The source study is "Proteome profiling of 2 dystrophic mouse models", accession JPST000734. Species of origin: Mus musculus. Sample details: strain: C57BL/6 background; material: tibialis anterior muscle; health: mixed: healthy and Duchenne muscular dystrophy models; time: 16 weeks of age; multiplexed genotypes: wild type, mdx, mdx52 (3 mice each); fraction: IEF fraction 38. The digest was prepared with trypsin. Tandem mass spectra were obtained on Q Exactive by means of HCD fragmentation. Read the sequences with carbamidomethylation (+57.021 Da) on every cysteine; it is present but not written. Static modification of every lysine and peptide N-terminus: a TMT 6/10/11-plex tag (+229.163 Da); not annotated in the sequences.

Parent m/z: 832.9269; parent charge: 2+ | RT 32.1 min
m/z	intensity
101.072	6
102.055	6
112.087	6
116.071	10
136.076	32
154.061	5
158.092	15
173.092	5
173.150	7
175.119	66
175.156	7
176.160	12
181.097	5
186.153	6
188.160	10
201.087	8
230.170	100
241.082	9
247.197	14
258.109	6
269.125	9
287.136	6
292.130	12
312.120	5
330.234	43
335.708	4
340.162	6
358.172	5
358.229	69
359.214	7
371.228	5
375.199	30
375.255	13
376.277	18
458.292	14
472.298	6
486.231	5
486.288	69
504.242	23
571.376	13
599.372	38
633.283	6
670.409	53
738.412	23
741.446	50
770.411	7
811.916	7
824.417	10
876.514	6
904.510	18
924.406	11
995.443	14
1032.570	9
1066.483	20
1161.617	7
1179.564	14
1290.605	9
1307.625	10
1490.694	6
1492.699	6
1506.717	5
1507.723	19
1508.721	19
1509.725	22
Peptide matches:
  QQLAAYQEEAER, 0.99
Modifications: only the fixed ones; Molecular formula: C68[13C]4H114N19[15N]O25; Theoretical neutral mass: 1663.8369 Da; Cleavages seen: 10 of 11; From protein: Homer protein homolog 1 (Homer1, Q9Z2Y3); Protein positions: 225-236; Organism: Mus musculus; Residues the ladder does not order: A10-E11
Annotated peaks: imm(Q) (101.072); imm(E) (102.055); imm(R-NH3) (112.087); imm(Y) (136.076); y1-NH3 (158.092); EA-CO internal (173.092); y1 (175.119); EA internal (201.087); cleaved tag (230.170); QE internal (258.109); y2-NH3 (287.136); YQ internal (292.130); a1 (330.234); y3-NH3 (358.172); b1 (358.229); y3 (375.199); a2 (458.292); y4-H2O (486.231); b2 (486.288); y4 (504.242); a3 (571.376); b3 (599.372); y5 (633.283); b4 (670.409); b5 (741.446); parent-NH3++ (824.417); a6 (876.514); b6 (904.510); y7 (924.406); y8 (995.443); b7 (1032.570); y9 (1066.483); b8 (1161.617); y10 (1179.564); y11-NH3 (1290.605); y11 (1307.625)